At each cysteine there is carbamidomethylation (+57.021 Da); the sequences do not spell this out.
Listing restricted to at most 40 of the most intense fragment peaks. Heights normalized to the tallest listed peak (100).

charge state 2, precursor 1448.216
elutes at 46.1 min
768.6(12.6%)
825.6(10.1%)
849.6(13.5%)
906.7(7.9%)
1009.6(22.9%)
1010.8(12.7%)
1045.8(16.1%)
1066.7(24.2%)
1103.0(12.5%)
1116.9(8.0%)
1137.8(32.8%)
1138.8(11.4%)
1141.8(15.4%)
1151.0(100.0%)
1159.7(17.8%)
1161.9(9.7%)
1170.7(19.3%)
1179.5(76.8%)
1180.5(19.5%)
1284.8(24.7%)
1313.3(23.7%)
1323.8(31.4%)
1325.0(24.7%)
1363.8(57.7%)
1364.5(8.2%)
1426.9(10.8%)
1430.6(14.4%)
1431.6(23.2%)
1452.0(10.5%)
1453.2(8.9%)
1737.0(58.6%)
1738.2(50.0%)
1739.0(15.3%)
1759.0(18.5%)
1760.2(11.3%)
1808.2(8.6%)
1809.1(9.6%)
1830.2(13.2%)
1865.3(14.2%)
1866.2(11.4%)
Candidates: {"GLTGPIGPP[+15.9949]GPAGAP[+15.9949]GDKGEAGPSGPP[+15.9949]GPTGAR": "outside chance"}
Assignments: 768.6 y(8); 825.6 y(9); 1009.6 y(11); 1066.7 y(12); 1137.8 y(13); 1323.8 y(15); 1452.0 y(16); 1737.0 y(19); 1808.2 y(20); 1865.3 y(21); 1045.8 y(24)^2+; 1151.0 y(26)^2+; 1179.5 y(27)^2+; 1159.7 b(14); 1759.0 b(20); 1830.2 b(21); 1141.8 b(14)-H2O; 1426.9 b(17)-H2O; 906.7 b(21)-H2O^2+; 1138.8 y(13) 13C; 1453.2 y(16) 13C; 1738.2 y(19) 13C; 1809.1 y(20) 13C; 1866.2 y(21) 13C

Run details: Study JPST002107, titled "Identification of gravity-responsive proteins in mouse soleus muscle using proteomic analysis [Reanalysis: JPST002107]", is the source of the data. Organism(s): Mus musculus. Conditions of this sample: strain: C57BL/6J; material: soleus muscle; treatment: hypergravity. Protein cleavage by trypsin. Mass spectrometer used: LTQ Orbitrap Elite. Low-resolution MS/MS; allow 0.5 m/z on fragment masses.